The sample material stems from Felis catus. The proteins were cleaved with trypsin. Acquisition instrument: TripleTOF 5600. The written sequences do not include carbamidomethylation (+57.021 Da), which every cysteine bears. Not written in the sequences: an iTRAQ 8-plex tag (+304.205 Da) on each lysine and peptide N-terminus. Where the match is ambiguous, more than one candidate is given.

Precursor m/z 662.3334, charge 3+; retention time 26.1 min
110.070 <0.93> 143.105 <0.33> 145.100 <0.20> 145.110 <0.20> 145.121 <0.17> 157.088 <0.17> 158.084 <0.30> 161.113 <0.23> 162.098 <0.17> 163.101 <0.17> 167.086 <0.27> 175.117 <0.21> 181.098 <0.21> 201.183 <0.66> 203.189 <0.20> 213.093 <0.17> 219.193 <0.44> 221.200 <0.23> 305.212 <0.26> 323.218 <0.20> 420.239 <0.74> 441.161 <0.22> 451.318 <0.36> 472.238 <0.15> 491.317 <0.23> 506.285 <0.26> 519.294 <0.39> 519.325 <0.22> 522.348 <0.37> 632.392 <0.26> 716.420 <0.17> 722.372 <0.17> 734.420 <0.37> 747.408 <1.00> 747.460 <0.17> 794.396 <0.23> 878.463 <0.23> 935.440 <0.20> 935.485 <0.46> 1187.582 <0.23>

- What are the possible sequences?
  DVLDMGHDEM(ox)AK
Match probability: 0.99
Also possible: n/a

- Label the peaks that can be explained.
  H immonium at 110.070 | whole tag at 305.212 | b1 at 420.239 | y1 at 451.318 | a2 at 491.317 | y2 at 522.348 | b3 at 632.392 | b4 at 747.408 | b5 at 878.463 | b6 at 935.485 | b8 at 1187.582

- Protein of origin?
  6-phosphogluconate dehydrogenase, decarboxylating (PGD, A0ABI8A0Y7), residues 207 to 218.

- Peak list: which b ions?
  b1, b3, b4, b5, b6 and b8.

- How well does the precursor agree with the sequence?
  Since the calculated m/z is 662.3358, the error works out to -3.6 ppm.

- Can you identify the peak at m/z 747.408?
  At m/z 747.408 the ion is b4, which denotes the first 4 residues (DVLD), charge 1+.